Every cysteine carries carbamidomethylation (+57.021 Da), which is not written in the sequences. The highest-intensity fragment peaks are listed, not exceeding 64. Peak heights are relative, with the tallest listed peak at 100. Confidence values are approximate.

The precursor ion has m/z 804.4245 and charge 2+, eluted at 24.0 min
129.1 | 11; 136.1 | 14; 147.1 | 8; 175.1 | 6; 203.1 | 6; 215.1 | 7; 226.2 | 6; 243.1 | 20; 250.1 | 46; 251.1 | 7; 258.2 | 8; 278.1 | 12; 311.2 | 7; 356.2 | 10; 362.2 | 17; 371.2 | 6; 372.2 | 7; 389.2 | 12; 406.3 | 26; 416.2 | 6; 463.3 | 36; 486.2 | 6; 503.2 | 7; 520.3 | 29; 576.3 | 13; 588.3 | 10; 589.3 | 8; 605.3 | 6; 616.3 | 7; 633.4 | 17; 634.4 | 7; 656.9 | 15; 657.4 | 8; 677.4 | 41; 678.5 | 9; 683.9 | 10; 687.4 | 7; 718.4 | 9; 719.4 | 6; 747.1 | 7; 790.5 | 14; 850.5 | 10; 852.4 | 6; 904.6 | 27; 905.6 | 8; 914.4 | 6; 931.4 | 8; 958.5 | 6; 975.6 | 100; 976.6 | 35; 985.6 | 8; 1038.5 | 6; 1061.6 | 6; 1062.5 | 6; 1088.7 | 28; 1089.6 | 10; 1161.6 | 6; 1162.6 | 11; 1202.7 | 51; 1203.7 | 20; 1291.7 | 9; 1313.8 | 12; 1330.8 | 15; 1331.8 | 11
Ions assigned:
ion	m/z
y1	147.1
y3	362.2
y4	463.3
y5	576.3
y6	677.4
y7	790.5
y8	904.6
y9	975.6
y10	1088.7
y11	1202.7
y12	1330.8
b2	278.1
b3	406.3
b4	520.3
b5	633.4
b8	931.4
y1-H2O	129.1
y2-NH3	258.2
y9-NH3	958.5
y12-NH3	1313.8
y12-H2O++	656.9
b3-NH3	389.2
b4-NH3	503.2
b5-NH3	616.3
b6-NH3	687.4
b8-NH3	914.4
a2	250.1
a5	605.3
Imm-Y	136.1
b5 isotope	634.4
y6 isotope	678.5
y8 isotope	905.6
y9 isotope	976.6
y10 isotope	1089.6
y11 isotope	1203.7
y12 isotope	1331.8
Proposed peptide: NYQNIANITITSQK (0.99)
Modifications: none; Error: +1.8 ppm; Matched intensity: 76%; Bond coverage: 11 of 13; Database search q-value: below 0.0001; Source protein: Oxidoreductase domain protein (Nmar_0136, A9A1R5); Location: 269-282; Residues the ladder does not order: N1-Y2, S12-Q13

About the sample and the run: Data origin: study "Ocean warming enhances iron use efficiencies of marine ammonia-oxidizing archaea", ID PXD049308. The sample was prepared from Nitrosopumilus maritimus SCM1. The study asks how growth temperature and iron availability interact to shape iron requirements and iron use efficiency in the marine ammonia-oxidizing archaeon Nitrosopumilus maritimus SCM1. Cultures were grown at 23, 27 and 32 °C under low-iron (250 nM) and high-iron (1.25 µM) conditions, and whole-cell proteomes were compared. The sample: strain: SCM1; material: whole cells; medium: trace metal clean medium with 1 mM ammonia. Digest: trypsin. Instrument for these spectra: Orbitrap Fusion. Fragment masses are of low resolution, good to about 0.5 m/z.